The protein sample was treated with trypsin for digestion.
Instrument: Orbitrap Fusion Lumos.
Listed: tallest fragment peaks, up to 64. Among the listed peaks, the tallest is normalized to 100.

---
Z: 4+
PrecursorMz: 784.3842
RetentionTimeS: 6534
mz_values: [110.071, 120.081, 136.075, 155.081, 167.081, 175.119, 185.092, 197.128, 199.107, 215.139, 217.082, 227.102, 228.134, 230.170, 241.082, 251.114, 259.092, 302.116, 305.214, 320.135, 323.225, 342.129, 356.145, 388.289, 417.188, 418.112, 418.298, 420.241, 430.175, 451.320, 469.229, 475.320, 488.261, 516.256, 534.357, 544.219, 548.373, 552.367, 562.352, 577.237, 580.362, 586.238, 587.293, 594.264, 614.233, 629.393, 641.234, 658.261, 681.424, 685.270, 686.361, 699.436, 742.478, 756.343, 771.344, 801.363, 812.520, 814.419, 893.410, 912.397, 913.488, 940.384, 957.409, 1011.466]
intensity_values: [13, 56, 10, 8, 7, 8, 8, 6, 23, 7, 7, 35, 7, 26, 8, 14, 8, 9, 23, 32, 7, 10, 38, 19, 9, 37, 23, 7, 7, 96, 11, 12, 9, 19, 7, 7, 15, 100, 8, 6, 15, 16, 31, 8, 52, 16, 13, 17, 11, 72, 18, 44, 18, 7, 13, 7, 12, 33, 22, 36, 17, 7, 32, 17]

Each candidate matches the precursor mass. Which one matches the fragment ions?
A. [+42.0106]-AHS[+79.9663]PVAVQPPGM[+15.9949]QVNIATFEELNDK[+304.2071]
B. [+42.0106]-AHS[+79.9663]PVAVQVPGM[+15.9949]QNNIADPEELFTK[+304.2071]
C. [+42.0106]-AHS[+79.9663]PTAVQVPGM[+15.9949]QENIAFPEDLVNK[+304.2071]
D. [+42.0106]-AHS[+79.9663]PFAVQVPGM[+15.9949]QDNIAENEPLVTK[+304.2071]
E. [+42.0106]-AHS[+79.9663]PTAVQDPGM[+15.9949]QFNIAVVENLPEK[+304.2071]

B
The counts of b and y ions that match are 6 for A, 10 for B, 3 for C, 4 for D and 4 for E.

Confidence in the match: very high, 98%
Explained peaks:
451.320,y1
552.367,y2
699.436,y3
812.520,y4
251.114,b2
418.112,b3
614.233,b5
685.270,b6
912.397,b8
1011.466,b9
534.357,y2-H2O
681.424,y3-H2O
320.135,b3-H3PO4
417.188,b4-H3PO4
516.256,b5-H3PO4
587.293,b6-H3PO4
686.361,b7-H3PO4
814.419,b8-H3PO4
913.488,b9-H3PO4
586.238,a5
155.081,internal PG
197.128,internal PV
199.107,internal PE-CO
227.102,internal PE
228.134,internal VQ
241.082,internal EE-H2O
259.092,internal EE
302.116,internal PGM[+15.9949]
342.129,internal DPE
356.145,internal PEE
430.175,internal PGM[+15.9949]Q
469.229,internal PEEL
544.219,internal PGM[+15.9949]QN
658.261,internal PGM[+15.9949]QNN
110.071,immonium H
120.081,immonium F
305.214,intact tag